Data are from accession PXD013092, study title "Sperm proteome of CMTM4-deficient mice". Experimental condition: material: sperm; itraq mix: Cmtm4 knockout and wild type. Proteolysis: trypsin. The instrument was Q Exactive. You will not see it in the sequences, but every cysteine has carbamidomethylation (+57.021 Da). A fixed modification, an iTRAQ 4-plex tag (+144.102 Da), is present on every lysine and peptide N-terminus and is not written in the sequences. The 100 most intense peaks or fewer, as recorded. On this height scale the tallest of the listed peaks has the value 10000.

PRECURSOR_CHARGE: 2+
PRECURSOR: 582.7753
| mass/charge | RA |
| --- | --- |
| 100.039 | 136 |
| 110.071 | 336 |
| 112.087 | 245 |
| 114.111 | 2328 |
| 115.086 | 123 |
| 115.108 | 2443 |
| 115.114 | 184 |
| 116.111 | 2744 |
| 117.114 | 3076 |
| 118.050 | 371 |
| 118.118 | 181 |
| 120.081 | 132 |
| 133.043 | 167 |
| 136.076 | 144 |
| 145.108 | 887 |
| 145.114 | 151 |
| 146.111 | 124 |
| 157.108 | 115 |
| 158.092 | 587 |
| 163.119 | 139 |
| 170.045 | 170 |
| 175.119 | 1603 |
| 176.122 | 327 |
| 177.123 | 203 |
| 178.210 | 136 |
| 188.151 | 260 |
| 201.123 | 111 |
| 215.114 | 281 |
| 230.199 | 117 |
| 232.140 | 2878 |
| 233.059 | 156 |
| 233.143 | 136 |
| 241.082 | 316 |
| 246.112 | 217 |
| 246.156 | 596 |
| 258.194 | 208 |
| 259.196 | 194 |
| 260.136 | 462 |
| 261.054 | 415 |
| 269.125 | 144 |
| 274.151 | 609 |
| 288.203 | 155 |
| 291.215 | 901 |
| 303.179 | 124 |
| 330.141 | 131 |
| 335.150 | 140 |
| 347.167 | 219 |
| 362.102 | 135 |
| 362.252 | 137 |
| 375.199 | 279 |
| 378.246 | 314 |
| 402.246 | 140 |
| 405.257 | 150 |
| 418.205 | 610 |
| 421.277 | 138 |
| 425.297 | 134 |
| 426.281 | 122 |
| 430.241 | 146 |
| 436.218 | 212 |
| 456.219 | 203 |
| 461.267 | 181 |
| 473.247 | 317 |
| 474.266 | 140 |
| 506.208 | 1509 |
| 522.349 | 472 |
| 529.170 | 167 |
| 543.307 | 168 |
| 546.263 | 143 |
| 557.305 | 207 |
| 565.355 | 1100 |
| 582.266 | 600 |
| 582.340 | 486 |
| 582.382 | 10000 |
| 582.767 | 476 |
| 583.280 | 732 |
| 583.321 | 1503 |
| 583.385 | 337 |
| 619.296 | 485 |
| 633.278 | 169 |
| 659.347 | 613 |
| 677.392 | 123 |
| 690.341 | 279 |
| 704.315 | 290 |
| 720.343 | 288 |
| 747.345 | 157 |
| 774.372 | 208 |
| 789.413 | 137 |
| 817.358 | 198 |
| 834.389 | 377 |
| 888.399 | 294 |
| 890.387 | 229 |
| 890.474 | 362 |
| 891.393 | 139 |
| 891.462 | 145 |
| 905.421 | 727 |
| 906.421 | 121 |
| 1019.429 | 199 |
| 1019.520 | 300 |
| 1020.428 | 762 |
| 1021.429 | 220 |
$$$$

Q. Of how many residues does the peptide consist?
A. Its length is 9 residues.

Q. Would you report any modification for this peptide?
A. No.

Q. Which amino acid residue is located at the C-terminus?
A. Arginine, written R.

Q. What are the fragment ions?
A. 175.119: y1 +R; 232.140: y2 +G; 347.167: y3 +D; 418.205: y4 +A; 546.263: y5 +Q; 659.347: y6 +L; 774.372: y7 +D; 905.421: y8 +M; 260.136: b1 +D; 506.208: b3 +MD; 747.345: b5 +LQ; 157.108: y1-H2O; 158.092: y1-NH3; 215.114: y2-NH3; 330.141: y3-NH3; 112.087: R-NH3 immonium; 145.108: intact tag; 114.111: tag reporter; 115.108: tag reporter; 115.114: tag reporter; 116.111: tag reporter; 117.114: tag reporter; 118.118: tag reporter isotope; 146.111: intact tag isotope; 176.122: y1 isotope; 233.143: y2 isotope; 906.421: y8 isotope

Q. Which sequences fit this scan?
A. DMDLQADGR
How sure: secure, 99%
Alternatives: n/a

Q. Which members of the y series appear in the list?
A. y1, y2, y3, y4, y5, y6, y7 and y8.